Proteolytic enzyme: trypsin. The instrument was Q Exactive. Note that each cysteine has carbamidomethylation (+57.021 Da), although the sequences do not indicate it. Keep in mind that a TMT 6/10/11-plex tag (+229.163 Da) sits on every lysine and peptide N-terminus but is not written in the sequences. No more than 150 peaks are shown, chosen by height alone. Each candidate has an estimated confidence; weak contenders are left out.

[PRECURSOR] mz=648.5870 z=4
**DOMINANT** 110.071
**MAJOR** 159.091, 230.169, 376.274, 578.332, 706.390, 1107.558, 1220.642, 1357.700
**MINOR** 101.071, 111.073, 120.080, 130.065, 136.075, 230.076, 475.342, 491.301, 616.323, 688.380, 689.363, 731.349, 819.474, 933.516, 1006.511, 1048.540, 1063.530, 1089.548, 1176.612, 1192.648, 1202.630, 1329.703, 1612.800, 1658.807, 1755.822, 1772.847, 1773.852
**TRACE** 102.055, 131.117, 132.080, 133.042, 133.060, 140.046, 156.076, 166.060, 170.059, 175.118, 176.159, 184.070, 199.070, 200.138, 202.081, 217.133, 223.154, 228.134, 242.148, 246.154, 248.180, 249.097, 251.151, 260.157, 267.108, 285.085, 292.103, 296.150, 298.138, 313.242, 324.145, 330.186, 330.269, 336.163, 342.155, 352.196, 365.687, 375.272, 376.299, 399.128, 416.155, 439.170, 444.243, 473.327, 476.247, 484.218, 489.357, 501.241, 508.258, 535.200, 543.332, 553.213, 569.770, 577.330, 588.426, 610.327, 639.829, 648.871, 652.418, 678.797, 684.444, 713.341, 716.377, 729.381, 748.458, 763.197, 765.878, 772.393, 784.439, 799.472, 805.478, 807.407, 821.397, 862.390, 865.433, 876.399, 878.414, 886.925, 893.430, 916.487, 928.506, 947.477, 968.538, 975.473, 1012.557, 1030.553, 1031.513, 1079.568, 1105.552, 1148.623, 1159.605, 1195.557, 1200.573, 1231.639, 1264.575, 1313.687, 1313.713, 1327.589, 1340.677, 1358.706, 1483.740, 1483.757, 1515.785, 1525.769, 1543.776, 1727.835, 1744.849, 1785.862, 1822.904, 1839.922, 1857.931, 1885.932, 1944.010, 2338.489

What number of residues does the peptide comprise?
Residue count: 17.

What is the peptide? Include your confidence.
* DRDNYITIHWDNIQSDK | very high

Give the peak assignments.
ion	m/z
Q immonium	101.071
H immonium	110.071
H immonium M+1	111.073
Y immonium	136.075
W immonium	159.091
internal NI-28	200.138
internal DN-28	202.081
internal NI	228.134
internal DN	230.076
whole tag	230.169
b2-18(2+)	242.148
y2(2+)	246.154
b2(2+)	251.151
internal HW-28	296.150
internal HW	324.145
internal TIH	352.196
b4(2+)	365.687
y1	376.274
internal WDN	416.155
internal HWD	439.170
y2	491.301
internal HWDN	553.213
y3	578.332
b3	616.323
y4-18	688.380
y4-17	689.363
y4	706.390
b4-17	713.341
b10(2+)	772.393
y5	819.474
b11-17(2+)	821.397
a5	865.433
b5-17	876.399
b12-17(2+)	878.414
b12(2+)	886.925
b5	893.430
y6-17	916.487
y6	933.516
b6	1006.511
y7-17	1031.513
y7	1048.540
a7	1079.568
b7-18	1089.548
b7	1107.558
a8	1192.648
b8-18	1202.630
b8	1220.642
a9	1329.703
b9-17	1340.677
b9	1357.700
b9 M+1	1358.706
a10	1515.785
b10-18	1525.769
b10	1543.776
b11	1658.807
a12	1744.849
b12-17	1755.822
b12	1772.847
b12 M+1	1773.852
a13	1857.931
b13	1885.932